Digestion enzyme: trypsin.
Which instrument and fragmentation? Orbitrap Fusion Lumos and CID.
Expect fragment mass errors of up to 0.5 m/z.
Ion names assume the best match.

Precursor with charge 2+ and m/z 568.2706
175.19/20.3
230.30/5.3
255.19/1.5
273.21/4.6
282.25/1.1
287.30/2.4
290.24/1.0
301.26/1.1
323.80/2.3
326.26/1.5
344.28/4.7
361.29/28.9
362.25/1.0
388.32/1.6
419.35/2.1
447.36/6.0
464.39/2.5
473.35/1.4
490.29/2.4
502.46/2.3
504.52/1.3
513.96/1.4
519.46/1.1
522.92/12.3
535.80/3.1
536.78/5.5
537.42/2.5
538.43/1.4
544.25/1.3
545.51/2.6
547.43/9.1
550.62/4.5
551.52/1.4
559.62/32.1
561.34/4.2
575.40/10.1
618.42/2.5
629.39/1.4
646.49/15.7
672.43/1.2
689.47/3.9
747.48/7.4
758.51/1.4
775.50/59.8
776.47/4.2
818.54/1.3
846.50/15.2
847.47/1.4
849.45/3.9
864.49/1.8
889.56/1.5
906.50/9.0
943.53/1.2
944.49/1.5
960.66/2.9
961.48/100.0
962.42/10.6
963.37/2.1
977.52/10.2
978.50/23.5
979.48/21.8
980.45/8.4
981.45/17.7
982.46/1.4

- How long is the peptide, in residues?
  Its length is 8 residues.

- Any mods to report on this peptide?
  Yes. On the peptide: a TMT 6/10/11-plex tag on the N-terminus and carbamidomethylation on C2.

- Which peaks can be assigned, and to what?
  175.19 y1, 273.21 y2-NH3, 287.30 b1, 290.24 y2, 344.28 y3-NH3, 361.29 y3, 362.25 y3 13C, 419.35 a2, 447.36 b2, 490.29 y4, 547.43 a3, 559.62 p-H2O^2, 561.34 y5, 575.40 b3, 618.42 a4, 646.49 b4, 689.47 y6, 747.48 a5, 775.50 b5, 776.47 b5 13C, 846.50 b6, 847.47 b6 13C, 849.45 y7, 961.48 b7, 962.42 b7 13C

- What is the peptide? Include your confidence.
  [TMT6plex]-GC[Carbamidomethyl]QAEADR
Match probability: 0.99
Runners-up: nothing close

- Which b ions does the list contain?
  b1, b2, b3, b4, b5, b6 and b7.

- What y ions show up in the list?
  y1, y2, y3, y4, y5, y6 and y7.

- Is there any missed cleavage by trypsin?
  Missed cleavages: none.